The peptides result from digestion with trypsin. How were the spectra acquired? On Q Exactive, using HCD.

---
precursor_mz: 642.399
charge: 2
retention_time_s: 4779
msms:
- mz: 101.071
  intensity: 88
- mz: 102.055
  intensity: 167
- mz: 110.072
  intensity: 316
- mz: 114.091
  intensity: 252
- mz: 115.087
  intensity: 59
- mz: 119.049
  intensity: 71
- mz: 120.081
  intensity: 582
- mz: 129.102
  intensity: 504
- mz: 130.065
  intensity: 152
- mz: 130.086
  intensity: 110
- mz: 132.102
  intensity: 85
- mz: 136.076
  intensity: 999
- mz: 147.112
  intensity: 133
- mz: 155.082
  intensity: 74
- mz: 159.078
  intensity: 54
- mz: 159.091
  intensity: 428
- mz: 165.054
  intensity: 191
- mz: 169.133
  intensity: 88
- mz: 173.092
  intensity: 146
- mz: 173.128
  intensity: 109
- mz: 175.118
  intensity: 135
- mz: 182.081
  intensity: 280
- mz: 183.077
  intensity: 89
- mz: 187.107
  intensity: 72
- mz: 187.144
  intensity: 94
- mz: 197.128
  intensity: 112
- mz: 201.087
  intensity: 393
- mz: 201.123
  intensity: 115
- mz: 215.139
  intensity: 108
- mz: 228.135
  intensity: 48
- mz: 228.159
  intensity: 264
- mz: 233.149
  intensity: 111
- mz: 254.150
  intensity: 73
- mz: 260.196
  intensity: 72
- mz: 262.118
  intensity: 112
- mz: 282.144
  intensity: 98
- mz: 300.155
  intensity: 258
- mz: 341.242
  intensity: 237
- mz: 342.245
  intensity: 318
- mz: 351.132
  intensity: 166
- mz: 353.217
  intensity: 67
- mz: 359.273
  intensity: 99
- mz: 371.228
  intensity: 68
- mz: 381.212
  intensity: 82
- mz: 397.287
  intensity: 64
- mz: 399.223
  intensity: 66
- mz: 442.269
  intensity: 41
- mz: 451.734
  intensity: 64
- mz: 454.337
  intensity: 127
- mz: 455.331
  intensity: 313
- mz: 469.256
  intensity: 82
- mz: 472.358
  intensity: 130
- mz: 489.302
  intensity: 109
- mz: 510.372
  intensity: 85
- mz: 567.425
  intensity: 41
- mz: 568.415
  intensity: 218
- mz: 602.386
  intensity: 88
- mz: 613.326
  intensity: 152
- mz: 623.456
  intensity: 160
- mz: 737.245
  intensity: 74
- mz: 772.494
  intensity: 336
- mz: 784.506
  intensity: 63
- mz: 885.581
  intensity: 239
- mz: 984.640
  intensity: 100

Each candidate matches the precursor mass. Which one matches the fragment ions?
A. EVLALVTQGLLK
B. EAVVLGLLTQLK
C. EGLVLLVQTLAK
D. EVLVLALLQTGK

The answer is EAVVLGLLTQLK, option B. Ion matches (b and y): 2 for A, 10 for B, 6 for C and 1 for D.

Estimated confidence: very high, 99%
Matched peaks: 101.071 imm. Q; 102.055 a1; 129.102 y1-H2O; 130.086 y1-NH3; 147.112 y1; 173.092 a2; 183.077 b2-H2O; 201.087 b2; 260.196 y2; 282.144 b3-H2O; 300.155 b3; 371.228 y3-NH3; 381.212 b4-H2O; 399.223 b4; 489.302 y4; 602.386 y5; 772.494 y7; 885.581 y8; 984.640 y9